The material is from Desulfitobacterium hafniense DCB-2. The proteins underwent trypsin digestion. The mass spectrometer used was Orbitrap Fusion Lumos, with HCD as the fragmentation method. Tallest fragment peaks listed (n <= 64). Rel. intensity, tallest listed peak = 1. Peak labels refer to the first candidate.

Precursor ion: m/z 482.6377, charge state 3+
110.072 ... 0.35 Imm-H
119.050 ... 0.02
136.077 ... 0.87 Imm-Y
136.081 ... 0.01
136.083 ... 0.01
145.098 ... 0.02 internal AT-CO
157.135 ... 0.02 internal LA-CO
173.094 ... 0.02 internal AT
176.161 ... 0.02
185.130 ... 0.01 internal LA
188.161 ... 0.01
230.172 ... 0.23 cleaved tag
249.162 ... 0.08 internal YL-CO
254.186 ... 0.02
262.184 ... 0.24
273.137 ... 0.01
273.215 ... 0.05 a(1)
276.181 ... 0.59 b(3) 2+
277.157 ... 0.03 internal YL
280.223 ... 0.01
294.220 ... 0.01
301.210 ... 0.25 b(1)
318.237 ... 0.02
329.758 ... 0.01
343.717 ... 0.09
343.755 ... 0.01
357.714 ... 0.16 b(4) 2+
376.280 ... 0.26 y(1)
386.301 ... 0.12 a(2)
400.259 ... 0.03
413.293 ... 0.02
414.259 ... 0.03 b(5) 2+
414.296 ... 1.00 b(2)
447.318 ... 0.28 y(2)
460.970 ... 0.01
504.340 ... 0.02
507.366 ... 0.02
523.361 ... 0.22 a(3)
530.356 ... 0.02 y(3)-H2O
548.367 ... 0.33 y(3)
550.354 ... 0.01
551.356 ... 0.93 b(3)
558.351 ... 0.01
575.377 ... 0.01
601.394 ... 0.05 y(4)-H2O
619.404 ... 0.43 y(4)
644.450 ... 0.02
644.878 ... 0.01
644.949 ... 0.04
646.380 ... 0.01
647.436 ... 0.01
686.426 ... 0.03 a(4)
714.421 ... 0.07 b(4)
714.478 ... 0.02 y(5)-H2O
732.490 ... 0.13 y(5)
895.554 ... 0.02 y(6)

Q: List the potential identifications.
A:
1) [TMT6plex]-ALHYLATAK[TMT6plex] (99%)